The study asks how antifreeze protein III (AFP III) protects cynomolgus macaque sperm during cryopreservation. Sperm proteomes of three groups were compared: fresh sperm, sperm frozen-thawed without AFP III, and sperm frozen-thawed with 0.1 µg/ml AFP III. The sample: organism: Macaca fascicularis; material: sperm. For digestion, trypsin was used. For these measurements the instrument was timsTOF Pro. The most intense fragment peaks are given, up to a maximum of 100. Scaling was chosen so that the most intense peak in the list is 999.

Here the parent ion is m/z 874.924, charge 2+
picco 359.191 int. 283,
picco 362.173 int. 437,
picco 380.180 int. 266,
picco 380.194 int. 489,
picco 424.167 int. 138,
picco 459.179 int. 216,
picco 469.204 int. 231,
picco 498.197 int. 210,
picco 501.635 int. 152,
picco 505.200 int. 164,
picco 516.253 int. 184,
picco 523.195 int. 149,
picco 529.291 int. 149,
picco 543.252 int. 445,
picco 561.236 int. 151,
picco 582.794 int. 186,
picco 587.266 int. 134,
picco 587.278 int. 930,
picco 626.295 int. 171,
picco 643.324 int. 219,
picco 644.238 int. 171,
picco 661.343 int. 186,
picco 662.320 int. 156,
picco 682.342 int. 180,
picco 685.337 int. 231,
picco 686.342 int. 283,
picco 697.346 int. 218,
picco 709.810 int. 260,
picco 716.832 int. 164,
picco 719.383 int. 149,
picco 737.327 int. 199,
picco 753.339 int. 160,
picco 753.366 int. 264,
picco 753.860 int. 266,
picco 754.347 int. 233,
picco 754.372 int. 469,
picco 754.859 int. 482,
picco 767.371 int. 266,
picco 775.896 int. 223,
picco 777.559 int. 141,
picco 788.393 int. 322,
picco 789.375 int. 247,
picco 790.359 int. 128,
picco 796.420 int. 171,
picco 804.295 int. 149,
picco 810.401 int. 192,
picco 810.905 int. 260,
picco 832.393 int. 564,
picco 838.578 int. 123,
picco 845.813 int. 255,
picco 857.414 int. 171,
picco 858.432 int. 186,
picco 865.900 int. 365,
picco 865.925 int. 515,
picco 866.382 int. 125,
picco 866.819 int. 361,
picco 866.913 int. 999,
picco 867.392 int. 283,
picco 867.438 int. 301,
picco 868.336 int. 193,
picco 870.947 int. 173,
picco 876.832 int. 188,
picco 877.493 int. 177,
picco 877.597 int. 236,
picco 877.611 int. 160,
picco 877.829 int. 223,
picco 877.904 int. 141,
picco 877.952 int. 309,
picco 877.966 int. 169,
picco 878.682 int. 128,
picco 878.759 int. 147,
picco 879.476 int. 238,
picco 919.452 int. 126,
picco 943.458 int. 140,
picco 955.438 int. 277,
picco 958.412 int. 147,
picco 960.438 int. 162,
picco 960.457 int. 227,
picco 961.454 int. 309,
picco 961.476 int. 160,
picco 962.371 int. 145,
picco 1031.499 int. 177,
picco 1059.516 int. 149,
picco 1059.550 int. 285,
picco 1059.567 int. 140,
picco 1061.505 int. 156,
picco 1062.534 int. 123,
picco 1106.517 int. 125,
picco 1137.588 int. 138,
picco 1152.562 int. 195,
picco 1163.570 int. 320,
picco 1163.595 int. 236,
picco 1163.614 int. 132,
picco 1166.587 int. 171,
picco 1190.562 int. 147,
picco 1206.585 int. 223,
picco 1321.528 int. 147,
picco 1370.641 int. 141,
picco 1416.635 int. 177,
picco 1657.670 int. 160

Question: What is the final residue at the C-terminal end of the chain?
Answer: That is arginine (R).

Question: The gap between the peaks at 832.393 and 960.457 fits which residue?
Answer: Between the peaks lies a gap of 128.064, matching glutamine (Q), for which the residue mass is 128.059.

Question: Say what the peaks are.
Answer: y7 (832.393) | y8 (960.457) | y9 (1059.550) | y10 (1206.585) | y11^2 (685.337) | y12^2 (753.860) | y13^2 (810.401) | b3 (380.194) | b4 (543.252) | b6 (789.375) | b8 (1031.499) | b8^2 (516.253) | b11 (1416.635) | b3-H2O (362.173) | p-H2O^2 (865.925) | y13^2 isotope (810.905)

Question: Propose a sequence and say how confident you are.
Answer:
1. ELHYFVQNHFTSAR [99%]

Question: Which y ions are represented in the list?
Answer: y7, y8, y9, y10, y11, y12 and y13.